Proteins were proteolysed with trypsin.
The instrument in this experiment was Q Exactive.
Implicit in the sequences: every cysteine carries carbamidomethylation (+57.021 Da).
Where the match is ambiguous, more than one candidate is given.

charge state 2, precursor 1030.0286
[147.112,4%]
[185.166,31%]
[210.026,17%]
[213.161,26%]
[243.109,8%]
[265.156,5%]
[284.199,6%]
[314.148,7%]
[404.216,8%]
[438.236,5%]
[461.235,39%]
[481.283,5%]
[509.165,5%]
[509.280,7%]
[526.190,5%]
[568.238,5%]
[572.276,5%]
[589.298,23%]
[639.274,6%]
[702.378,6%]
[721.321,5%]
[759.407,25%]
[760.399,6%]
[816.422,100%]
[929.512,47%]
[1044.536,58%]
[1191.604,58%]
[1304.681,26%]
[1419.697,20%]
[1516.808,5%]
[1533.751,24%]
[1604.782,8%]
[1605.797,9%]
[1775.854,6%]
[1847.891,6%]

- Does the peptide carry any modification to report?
  No reportable modification.

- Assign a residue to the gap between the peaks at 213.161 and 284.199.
  The gap comes to 71.038. The residue that fits is alanine (A), residue mass 71.037.

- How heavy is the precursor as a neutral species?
  (m/z − 1.00728) × 2 = 2058.043 Da.

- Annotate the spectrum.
  y1 = 147.11 | y4 = 404.22 | y5 = 461.24 | y6 = 589.30 | y7 = 702.38 | y8 = 759.41 | y9 = 816.42 | y10 = 929.51 | y11 = 1044.54 | y12 = 1191.60 | y13 = 1304.68 | y14 = 1419.70 | y15 = 1533.75 | y16 = 1604.78 | y18 = 1775.85 | b2 = 213.16 | b3 = 284.20 | y6-NH3 = 572.28 | b5-NH3 = 438.24 | b6-NH3 = 509.28 | a2 = 185.17 | internal AGN = 243.11 | internal AGNA = 314.15 | y16+i = 1605.80

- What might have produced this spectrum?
  LVAGNANDLFDIGGLQGGAEK
P(correct): 99%

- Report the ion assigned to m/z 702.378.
  The peak at m/z 702.378 comes from y7, that is, the last 7 residues (LQGGAEK), charge 1+.